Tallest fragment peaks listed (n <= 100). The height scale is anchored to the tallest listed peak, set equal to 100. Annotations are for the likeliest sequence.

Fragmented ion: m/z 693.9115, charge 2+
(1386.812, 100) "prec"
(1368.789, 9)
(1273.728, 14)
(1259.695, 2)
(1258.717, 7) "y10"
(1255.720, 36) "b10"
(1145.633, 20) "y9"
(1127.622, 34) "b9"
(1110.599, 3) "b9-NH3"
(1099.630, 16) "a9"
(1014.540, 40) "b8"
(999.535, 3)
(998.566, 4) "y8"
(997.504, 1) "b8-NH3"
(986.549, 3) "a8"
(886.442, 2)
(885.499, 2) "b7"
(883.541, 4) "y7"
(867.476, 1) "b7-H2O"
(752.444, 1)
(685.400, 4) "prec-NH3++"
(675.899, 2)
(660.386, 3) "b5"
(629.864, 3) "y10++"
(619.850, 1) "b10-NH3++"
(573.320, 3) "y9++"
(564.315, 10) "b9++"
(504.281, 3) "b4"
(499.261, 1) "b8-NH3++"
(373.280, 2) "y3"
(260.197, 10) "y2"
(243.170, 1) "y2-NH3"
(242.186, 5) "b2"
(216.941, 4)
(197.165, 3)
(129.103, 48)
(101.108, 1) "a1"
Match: KLFDRPQELKL, firm
Mods: none
Mass error: +3.9 ppm
Protein match: DENN domain-containing protein 4C (DENND4C, Q5VZ89)
Protein positions: 717-727
Precursor neutral mass: 1385.808 Da

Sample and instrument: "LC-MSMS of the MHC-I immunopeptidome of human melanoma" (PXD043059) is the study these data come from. Source species: Homo sapiens. No protease was added before measurement. The instrument in this experiment was orbitrap.